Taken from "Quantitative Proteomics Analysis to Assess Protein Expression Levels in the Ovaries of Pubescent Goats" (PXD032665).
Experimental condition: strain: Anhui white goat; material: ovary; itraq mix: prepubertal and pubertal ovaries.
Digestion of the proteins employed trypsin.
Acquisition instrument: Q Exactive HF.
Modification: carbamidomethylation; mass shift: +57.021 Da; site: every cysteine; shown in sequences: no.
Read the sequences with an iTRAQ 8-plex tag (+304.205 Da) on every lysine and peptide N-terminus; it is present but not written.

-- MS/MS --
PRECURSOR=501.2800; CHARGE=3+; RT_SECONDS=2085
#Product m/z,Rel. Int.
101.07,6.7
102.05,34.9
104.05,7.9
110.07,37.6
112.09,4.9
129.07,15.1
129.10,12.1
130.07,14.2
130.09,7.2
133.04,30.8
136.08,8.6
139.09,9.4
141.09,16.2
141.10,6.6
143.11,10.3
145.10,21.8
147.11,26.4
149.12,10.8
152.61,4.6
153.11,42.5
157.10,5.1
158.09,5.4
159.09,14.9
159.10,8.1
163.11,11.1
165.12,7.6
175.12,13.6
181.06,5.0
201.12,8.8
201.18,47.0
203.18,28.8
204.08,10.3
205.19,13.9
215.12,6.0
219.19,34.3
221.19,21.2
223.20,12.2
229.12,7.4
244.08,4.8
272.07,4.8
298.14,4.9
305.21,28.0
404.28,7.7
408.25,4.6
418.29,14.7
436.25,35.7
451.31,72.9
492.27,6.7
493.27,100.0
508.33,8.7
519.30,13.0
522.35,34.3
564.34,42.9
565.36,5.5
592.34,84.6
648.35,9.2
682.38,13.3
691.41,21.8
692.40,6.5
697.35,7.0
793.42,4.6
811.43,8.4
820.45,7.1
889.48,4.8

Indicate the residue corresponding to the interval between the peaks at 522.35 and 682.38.
The distance between the peaks is 160.03, which fits the residue mass of cysteine (C) with carbamidomethylation, 160.03.

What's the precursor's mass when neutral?
1500.818 Da [(m/z − 1.00728) × 3].

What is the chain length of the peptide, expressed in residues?
8 residues.

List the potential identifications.
MGVVECAK
How sure: secure
Other possibilities: n/a

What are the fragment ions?
102.05 [immonium E], 104.05 [immonium M], 133.04 [immonium C(cam)], 305.21 [tag ion], 408.25 [a1], 436.25 [b1], 451.31 [y1], 493.27 [b2], 522.35 [y2], 564.34 [a3], 592.34 [b3], 682.38 [y3], 691.41 [b4], 811.43 [y4], 820.45 [b5]

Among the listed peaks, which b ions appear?
b1, b2, b3, b4 and b5.

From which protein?
Proliferation-associated protein 2G4 (PA2G4, A0A452DZ57), residues 291 to 298; number of other genes with the same peptide: 1.